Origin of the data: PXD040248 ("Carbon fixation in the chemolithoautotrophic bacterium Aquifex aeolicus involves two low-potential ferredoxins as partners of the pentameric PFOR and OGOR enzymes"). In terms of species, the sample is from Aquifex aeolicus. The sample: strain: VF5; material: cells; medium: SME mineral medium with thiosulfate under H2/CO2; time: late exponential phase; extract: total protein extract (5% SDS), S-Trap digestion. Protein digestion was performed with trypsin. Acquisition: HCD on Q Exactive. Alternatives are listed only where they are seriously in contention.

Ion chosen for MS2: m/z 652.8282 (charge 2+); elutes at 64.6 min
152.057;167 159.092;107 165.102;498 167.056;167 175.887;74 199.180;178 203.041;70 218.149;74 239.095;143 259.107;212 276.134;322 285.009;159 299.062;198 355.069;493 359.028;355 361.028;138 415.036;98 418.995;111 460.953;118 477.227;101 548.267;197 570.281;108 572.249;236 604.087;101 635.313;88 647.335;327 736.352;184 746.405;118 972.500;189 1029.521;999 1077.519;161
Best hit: FQGPEVVASAGDK - 99%
Modified residues: none
Matched intensity: 38%
Cleavages seen: 6 of 12
From protein: Sulfide-quinone reductase (sqr, O67931)
Position in protein: 254-266
Taxon: Aquifex aeolicus
Stretches of unproven order: F1-Q2, P4-E5, S9-K13
Ion assignments: 259.107 [b2-17] | 276.134 [b2] | 477.227 [y5] | 548.267 [y6] | 647.335 [y7] | 746.405 [y8] | 972.500 [y10] | 1029.521 [y11]